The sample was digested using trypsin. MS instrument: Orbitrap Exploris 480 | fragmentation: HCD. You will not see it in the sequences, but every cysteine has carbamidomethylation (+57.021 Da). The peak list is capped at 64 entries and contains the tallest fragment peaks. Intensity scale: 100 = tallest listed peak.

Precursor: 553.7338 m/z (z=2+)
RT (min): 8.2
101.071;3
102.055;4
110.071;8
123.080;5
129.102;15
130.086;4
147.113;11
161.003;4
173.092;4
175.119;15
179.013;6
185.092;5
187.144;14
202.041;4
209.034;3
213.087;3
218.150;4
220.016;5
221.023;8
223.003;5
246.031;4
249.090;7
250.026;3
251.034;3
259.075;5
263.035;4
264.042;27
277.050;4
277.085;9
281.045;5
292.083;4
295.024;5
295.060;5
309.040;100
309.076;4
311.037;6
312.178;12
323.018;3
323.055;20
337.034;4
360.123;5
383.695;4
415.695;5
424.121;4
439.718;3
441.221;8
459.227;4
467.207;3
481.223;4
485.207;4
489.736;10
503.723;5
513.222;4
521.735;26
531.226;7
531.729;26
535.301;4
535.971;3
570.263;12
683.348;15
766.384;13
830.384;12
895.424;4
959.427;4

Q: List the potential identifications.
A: M[Oxidation]EM[Oxidation]LEEHR
Match confidence: 0.99

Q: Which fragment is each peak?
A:
| m/z | ion |
|---|---|
| 175.12 | y(1) +R |
| 312.18 | y(2) +H |
| 441.22 | y(3) +E |
| 570.26 | y(4) +E |
| 683.35 | y(5) +L |
| 830.38 | y(6) +M[Oxidation] |
| 415.70 | y(6)(2+) |
| 959.43 | y(7) +E |
| 277.09 | b(2) +M[Oxidation]E |
| 424.12 | b(3) +M[Oxidation] |
| 766.38 | y(6)-CH4SO |
| 383.70 | y(6)-CH4SO(2+) |
| 895.42 | y(7)-CH4SO |
| 213.09 | b(2)-CH4SO |
| 259.08 | b(2)-H2O |
| 360.12 | b(3)-CH4SO |
| 249.09 | a(2) |
| 521.74 | parent-CH4SO(2+) |
| 102.06 | immonium E |
| 110.07 | immonium H |

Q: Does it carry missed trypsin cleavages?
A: There are none.

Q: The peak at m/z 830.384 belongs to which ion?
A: m/z 830.384 represents y(6), namely the last 6 residues (MLEEHR), charge 1+.

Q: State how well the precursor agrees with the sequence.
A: Calculated m/z 553.7339 implies an error of -0.2 ppm.

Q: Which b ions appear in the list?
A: b2 and b3.